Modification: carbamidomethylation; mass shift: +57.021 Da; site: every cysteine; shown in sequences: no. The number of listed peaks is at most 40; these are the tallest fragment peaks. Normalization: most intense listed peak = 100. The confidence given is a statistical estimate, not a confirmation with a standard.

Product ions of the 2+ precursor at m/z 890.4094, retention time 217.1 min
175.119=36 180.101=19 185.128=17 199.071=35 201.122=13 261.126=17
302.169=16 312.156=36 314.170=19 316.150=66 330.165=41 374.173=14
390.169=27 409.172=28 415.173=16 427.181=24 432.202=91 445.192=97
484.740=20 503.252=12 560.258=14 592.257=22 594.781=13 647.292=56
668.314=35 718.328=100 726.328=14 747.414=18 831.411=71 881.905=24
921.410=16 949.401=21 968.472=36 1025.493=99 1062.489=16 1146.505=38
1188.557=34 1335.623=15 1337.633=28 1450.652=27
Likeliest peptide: [Acetyl]-SSIDFYGHLASQPCR
Probability: 99%
Alternative assignments: none
Modifications: acetylation on the N-terminus | Theoretical neutral mass: 1778.8046 Da | Bond coverage: 11 of 14 | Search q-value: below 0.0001
Assignments:
175.119: y1
185.128: int LA
199.071: b2-H2O
201.122: int SI
302.169: a3
312.156: b3-H2O
316.150: int SID
330.165: b3
415.173: y3-NH3
427.181: b4-H2O
432.202: y3
445.192: b4
484.740: y8^2
560.258: y4
592.257: b5
594.781: y10^2
647.292: y5
668.314: y11^2
718.328: y6
831.411: y7
921.410: a8
949.401: b8
968.472: y8
1025.493: y9
1062.489: b9
1188.557: y10
1335.623: y11
1450.652: y12

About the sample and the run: Material from Trichoplax sp. H2 was analysed. Sample conditions: material: whole animals. Cleaved with trypsin. Data were collected with HCD fragmentation on Q Exactive.